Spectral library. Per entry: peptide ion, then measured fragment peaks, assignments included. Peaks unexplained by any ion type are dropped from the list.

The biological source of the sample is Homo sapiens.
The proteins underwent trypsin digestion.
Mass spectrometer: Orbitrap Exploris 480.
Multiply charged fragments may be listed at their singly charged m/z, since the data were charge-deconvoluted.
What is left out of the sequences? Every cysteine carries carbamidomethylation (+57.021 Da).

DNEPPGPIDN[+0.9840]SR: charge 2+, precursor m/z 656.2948
202.082/11 a2
209.092/11 internal EP-H2O
212.067/14 b2-H2O
213.050/20 b2-NH3
227.102/18 internal EP
230.077/105 b2
262.151/83 y2
342.091/28 b3-NH3
349.187/16 internal PPGP
359.119/37 b3
377.180/24 y3
439.145/17 b4-NH3
492.204/11 y4
702.342/38 y6
759.365/53 y7
856.419/312 y8
953.471/1000 y9
Chance of being right: 0.99